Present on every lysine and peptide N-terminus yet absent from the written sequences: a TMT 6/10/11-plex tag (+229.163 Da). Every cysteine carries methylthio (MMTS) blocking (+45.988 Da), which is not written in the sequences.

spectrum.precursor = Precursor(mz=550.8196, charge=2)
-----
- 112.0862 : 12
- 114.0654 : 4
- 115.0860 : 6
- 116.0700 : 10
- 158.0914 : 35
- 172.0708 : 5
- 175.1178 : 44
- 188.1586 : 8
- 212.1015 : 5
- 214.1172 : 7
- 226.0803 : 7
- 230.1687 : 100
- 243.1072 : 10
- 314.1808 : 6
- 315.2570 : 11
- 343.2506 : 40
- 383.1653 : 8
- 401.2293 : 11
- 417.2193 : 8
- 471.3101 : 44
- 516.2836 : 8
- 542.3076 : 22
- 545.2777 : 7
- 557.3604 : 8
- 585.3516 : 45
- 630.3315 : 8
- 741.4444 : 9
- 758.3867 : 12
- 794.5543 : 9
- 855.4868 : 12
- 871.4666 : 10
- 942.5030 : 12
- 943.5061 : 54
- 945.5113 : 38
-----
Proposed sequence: LQNVGNAR (0.99)
Molecular formula: C43[13C]4H82N15[15N]O14
Theoretical neutral mass: 1099.6301 Da
Precursor error: -4.9 ppm
Observed mass: 1099.625 Da
Ion assignments:
* 112.09 = imm. R-NH3
* 158.09 = y1-NH3
* 172.07 = int. GN
* 175.12 = y1
* 214.12 = int. NV
* 230.17 = cleaved tag
* 243.11 = int. QN
* 315.26 = a1
* 343.25 = b1
* 417.22 = y4
* 471.31 = b2
* 516.28 = y5
* 542.31 = prec-NH3^2+
* 557.36 = a3
* 585.35 = b3
* 630.33 = y6
* 741.44 = b5
* 758.39 = y7
* 855.49 = b6

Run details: The study covers Mus musculus and Rattus norvegicus. The digestion used trypsin. The instrument in this experiment was Q Exactive HF.